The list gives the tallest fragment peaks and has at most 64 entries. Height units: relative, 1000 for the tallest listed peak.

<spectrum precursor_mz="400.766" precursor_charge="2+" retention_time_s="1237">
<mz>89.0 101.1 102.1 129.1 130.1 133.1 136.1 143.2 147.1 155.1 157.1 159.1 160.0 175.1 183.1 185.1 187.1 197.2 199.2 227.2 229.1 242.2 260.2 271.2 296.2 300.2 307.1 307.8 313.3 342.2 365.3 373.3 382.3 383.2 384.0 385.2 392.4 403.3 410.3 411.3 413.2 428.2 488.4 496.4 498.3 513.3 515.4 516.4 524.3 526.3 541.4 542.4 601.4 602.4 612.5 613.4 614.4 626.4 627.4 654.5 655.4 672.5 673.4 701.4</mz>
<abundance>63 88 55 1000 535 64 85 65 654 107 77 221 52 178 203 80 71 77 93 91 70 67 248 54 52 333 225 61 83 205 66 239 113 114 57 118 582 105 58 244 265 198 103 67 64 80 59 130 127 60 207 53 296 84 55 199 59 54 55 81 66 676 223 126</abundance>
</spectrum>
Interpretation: KALDLLK (95%)
Elemental formula: C37H69N9O10
Theoretical neutral mass: 799.5167 Da
Explained intensity: 50%
Bond coverage: 6 of 6
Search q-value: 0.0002
Neutral mass: 799.517 Da
Residues whose order the peaks leave open: none
Fragment assignments:
mz,ion
101.1,a1
129.1,y1-H2O
147.1,y1
183.1,b2-NH3
242.2,y2-H2O
260.2,y2
296.2,b3-NH3
313.3,b3
373.3,y3
410.3,b4-H2O
411.3,b4-NH3
428.2,b4
488.4,y4
513.3,a5
524.3,b5-NH3
541.4,b5
542.4,b5 isotope
601.4,y5
602.4,y5 isotope
626.4,a6
654.5,b6
672.5,y6
673.4,y6 isotope

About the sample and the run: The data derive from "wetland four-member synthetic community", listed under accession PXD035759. The sample: organism: Ruminiclostridium cellulolyticum + Desulfovibrio vulgaris + Methanospirillum hungatei + Methanosaeta concilii; strain: H10 + Hildenborough + JF-1 + GP6; material: cells (quad-culture cell pellet); medium: modified VM medium with 10 g/L cellulose. The protein sample was treated with trypsin for digestion. For these measurements the instrument was LTQ Orbitrap Elite and fragmentation was done by HCD. The fragment scans are low resolution (about ±0.5 m/z).